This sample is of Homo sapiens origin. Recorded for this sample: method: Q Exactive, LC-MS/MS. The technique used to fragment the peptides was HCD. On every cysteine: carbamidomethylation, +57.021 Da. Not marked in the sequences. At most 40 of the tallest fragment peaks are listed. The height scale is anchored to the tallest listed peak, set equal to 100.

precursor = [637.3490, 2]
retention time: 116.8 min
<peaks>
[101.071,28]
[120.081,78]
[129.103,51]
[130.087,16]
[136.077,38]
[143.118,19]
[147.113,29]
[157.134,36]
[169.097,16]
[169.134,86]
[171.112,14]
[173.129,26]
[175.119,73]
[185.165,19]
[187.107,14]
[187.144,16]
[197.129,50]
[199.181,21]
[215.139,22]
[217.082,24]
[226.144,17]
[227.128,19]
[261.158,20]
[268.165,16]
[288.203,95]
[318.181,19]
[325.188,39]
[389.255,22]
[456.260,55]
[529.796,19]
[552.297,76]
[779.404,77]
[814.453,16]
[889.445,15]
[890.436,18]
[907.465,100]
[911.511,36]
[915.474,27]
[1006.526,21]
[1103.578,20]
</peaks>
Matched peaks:
Imm-Q 101.071
Imm-F 120.081
a2 143.118
internal-AP 169.097
internal-PV-CO 169.134
b2 171.112
y1 175.119
internal-PV 197.129
b3 268.165
y2 288.203
internal-PVQ 325.188
y10++ 552.297
y7 779.404
y8-H2O 889.445
y8-NH3 890.436
y8 907.465
y9 1006.526
y10 1103.578
Proposed sequence: VAPVQGTAFDLR
Conf.: confident, 99%
Close rivals: -
Formula: C57H92N16O17
Share of listed intensity explained: 60%
Species: Homo sapiens
Order not shown by the fragments: V1-A2, G6-D10